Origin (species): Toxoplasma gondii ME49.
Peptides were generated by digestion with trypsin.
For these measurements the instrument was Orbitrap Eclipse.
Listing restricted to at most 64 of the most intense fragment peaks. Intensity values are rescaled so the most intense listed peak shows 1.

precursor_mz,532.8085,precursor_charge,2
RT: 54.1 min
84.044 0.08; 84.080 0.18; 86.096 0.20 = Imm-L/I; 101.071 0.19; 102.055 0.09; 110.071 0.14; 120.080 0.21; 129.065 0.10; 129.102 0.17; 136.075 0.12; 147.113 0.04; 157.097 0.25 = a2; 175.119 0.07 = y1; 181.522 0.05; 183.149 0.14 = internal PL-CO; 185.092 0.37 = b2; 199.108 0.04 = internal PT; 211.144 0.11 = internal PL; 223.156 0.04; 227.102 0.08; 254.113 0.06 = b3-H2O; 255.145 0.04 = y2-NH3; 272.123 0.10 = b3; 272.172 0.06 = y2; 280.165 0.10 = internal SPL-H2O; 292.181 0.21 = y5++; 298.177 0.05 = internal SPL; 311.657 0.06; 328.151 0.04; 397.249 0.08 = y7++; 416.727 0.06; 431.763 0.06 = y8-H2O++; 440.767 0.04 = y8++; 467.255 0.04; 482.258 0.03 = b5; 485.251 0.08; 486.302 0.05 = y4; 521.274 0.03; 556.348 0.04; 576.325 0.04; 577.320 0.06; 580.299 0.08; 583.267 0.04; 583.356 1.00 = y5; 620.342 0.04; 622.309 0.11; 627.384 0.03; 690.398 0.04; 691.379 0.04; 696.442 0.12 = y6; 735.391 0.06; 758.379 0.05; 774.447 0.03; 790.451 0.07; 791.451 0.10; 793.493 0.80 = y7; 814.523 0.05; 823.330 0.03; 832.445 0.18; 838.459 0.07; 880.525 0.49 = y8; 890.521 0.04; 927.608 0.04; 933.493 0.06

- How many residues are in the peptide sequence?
  A total of 10 residues.

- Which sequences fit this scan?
  SPSPLPTIPR
Assignment confidence: almost certain

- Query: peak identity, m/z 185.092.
  The signal at m/z 185.092 is annotated b2: the first 2 residues (SP), charge 1+.